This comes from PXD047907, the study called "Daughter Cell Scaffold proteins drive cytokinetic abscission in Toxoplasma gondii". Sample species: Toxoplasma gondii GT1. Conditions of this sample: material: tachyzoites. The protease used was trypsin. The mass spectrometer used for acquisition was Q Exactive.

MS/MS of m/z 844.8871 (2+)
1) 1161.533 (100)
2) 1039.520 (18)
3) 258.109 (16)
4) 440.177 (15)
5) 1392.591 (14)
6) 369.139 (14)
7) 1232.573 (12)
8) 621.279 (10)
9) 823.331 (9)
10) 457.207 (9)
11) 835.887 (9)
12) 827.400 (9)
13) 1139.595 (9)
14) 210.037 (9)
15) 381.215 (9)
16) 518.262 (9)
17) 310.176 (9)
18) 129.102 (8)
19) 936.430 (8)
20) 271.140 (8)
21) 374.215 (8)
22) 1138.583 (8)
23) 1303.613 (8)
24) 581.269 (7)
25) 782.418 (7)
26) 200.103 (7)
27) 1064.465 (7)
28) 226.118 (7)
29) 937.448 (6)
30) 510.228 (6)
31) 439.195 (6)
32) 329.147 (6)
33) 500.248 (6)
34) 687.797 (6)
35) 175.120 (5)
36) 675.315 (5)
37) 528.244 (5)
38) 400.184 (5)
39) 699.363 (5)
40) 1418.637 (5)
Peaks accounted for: 175.120: y1; 621.279: y6; 823.331: y8; 936.430: y9; 1161.533: y12; 581.269: y12 2+; 1232.573: y13; 1303.613: y14; 1418.637: y15; 200.103: b2; 271.140: b3; 457.207: b5; 528.244: b6; 369.139: b4-NH3; 439.195: b5-H2O; 440.177: b5-NH3; 510.228: b6-H2O; 500.248: a6; 835.887: precursor-H2O 2+; 226.118: internal APG; 258.109: internal AAD; 329.147: internal AADA
Best match: QAADAAPGALSDC[+57.0215]TGGAR (99%)
PTMs: carbamidomethylation on C13; Chemical formula: C66H109N23O27S; Calculated monoisotopic mass: 1687.7584 Da; Mass error: +0.7 ppm; Matched intensity: 65%; Bonds covered: 9 of 17; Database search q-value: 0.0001; Protein's organism: Toxoplasma gondii; Measured neutral mass: 1687.760 Da